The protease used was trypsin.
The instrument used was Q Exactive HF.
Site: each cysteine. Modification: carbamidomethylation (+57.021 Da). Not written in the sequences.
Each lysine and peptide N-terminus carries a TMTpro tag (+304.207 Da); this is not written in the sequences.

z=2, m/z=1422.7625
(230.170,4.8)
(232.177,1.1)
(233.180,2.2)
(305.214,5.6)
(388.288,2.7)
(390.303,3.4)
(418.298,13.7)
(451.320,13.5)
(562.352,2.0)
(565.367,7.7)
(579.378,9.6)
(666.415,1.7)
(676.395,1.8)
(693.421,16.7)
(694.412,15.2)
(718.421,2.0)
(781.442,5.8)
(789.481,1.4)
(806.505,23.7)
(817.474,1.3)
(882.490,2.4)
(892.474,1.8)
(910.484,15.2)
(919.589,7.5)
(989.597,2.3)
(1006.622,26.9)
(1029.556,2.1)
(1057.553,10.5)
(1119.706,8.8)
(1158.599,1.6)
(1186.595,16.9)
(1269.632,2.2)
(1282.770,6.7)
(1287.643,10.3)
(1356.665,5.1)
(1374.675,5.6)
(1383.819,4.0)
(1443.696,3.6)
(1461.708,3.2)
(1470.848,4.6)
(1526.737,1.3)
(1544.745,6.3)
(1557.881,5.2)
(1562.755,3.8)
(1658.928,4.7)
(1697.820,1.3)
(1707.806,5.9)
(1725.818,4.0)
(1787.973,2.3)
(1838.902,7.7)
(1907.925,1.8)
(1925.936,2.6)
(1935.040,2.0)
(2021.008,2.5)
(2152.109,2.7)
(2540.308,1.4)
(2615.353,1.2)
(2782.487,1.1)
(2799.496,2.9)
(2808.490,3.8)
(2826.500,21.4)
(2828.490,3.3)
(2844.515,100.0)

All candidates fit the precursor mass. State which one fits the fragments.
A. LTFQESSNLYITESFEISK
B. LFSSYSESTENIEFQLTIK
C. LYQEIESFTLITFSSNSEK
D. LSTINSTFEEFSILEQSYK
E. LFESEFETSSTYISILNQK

Candidate E: LFESEFETSSTYISILNQK. Counting the matched b and y ions gives 3 for A, 3 for B, 3 for C, 2 for D and 29 for E.

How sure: almost certain, 99%
Assignments:
- 451.320: y1
- 579.378: y2
- 693.421: y3
- 806.505: y4
- 919.589: y5
- 1006.622: y6
- 1119.706: y7
- 1282.770: y8
- 1383.819: y9
- 1470.848: y10
- 1557.881: y11
- 1658.928: y12
- 1787.973: y13
- 1935.040: y14
- 418.298: b1
- 565.367: b2
- 694.412: b3
- 781.442: b4
- 910.484: b5
- 1057.553: b6
- 1186.595: b7
- 1287.643: b8
- 1374.675: b9
- 1461.708: b10
- 1562.755: b11
- 1725.818: b12
- 1838.902: b13
- 1925.936: b14
- 2152.109: b16
- 562.352: y2-NH3
- 789.481: y4-NH3
- 989.597: y6-NH3
- 676.395: b3-H2O
- 892.474: b5-H2O
- 1269.632: b8-H2O
- 1356.665: b9-H2O
- 1443.696: b10-H2O
- 1544.745: b11-H2O
- 1707.806: b12-H2O
- 1907.925: b14-H2O
- 2021.008: b15-H2O
- 390.303: a1
- 666.415: a3
- 882.490: a5
- 1029.556: a6
- 1158.599: a7
- 1697.820: a12
- 2844.515: p
- 305.214: cleaved tag